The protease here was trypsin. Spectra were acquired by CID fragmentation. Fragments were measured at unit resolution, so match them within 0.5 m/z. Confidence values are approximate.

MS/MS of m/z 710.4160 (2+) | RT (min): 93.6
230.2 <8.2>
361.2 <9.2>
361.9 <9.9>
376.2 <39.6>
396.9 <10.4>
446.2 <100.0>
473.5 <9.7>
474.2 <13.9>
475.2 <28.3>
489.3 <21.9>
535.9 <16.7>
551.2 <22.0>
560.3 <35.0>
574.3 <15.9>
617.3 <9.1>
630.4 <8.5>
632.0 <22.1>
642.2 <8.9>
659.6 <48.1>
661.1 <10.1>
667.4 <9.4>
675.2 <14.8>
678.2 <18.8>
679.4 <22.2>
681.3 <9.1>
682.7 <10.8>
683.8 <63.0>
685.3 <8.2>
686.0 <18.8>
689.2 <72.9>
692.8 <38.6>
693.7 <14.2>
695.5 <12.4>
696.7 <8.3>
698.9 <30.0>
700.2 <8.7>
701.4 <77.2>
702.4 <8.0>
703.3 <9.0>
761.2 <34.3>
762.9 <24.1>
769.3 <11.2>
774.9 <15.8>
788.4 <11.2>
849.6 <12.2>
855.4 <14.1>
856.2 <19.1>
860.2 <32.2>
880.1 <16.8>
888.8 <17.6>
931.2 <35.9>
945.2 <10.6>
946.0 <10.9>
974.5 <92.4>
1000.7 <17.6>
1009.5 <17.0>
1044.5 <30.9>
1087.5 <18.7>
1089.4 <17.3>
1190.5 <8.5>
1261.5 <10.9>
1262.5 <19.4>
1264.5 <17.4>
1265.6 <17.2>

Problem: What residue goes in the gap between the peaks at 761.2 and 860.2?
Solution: Gap of 99.0 observed, consistent with residue mass 99.1 for valine (V).

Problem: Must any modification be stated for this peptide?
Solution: Yes. Reportable: a TMT 6/10/11-plex tag on the N-terminus and a TMT 6/10/11-plex tag on K8.

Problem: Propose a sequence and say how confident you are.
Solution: (tmt)-TDWEVAIK(tmt)
Confidence: 0.99

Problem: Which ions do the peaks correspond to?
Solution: y1 (376.2), b2 (446.2), y2 (489.3), y3 (560.3), b3 (632.0), y4 (659.6), precursor-H2O(2+) (701.4), b4 (761.2), y5 (788.4), b5 (860.2), b6 (931.2), y6 (974.5), b7 (1044.5), y7 (1089.4)

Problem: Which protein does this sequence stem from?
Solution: Serine/threonine-protein kinase ULK2 (Ulk2, Q9QY01), residues 32 to 39.

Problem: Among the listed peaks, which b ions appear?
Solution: b2, b3, b4, b5, b6 and b7.

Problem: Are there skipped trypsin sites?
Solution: None present.

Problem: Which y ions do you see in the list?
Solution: y1, y2, y3, y4, y5, y6 and y7.